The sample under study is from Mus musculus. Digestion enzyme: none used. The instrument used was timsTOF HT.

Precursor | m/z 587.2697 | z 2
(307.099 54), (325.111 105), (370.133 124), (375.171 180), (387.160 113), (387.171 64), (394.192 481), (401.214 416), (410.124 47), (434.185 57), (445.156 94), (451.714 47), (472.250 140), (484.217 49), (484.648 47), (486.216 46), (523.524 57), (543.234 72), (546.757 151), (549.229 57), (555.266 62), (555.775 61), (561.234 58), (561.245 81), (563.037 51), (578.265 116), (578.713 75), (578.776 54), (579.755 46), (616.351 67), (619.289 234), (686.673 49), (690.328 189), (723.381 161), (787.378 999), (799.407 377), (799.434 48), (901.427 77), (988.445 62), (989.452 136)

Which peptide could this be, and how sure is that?
ANSNPAM[+15.9949]APRE (prob. 99%)

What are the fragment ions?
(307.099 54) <?>, (325.111 105) <?>, (370.133 124) <b4-NH3>, (375.171 180) <?>, (387.160 113) <b4>, (387.171 64) <internal PAM[+15.9949]A>, (394.192 481) <y7^2>, (401.214 416) <y3>, (410.124 47) <?>, (434.185 57) <?>, (445.156 94) <?>, (451.714 47) <?>, (472.250 140) <y4>, (484.217 49) <b5>, (484.648 47) <?>, (486.216 46) <y9-NH3^2>, (523.524 57) <?>, (543.234 72) <y10-NH3^2>, (546.757 151) <?>, (549.229 57) <?>, (555.266 62) <?>, (555.775 61) <?>, (561.234 58) <?>, (561.245 81) <?>, (563.037 51) <?>, (578.265 116) <p-H2O^2>, (578.713 75) <?>, (578.776 54) <?>, (579.755 46) <?>, (616.351 67) <?>, (619.289 234) <y5>, (686.673 49) <?>, (690.328 189) <y6>, (723.381 161) <y7-CH4SO>, (787.378 999) <y7>, (799.407 377) <?>, (799.434 48) <?>, (901.427 77) <y8>, (988.445 62) <y9>, (989.452 136) <?>

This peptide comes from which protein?
Somatostatin (Sst, P60041), residues 90 to 100.

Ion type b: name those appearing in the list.
b4 and b5.

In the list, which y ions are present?
y3, y4, y5, y6, y7, y8 and y9.